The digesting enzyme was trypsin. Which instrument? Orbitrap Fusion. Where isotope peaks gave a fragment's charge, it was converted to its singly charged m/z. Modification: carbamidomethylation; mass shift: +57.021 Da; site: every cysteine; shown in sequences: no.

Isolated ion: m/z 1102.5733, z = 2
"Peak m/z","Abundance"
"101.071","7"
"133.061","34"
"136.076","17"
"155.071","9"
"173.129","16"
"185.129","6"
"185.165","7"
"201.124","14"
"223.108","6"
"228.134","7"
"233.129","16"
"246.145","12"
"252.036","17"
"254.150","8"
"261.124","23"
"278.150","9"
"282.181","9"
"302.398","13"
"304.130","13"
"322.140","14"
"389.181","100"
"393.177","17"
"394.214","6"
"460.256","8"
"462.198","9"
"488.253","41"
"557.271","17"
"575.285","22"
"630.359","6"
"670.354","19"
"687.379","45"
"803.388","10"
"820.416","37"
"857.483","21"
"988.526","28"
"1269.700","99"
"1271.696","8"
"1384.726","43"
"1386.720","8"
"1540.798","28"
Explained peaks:
630.359 → y6
687.379 → y7
857.483 → y9
988.526 → y10
1269.700 → y13
1384.726 → y14
185.129 → b2
820.416 → b9
670.354 → y7-NH3
254.150 → b3-H2O
488.253 → b5-H2O
575.285 → b6-H2O
228.134 → internal AGV
282.181 → internal PAI
304.130 → internal ASY-H2O
322.140 → internal ASY
393.177 → internal ASYA
136.076 → Imm-Y
Ranking:
#1 IASYASAGVDPAIMGIGPVSATR - probable, 90%
Monoisotopic mass: 2203.1307 Da
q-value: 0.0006
Observed mass: 2203.132 Da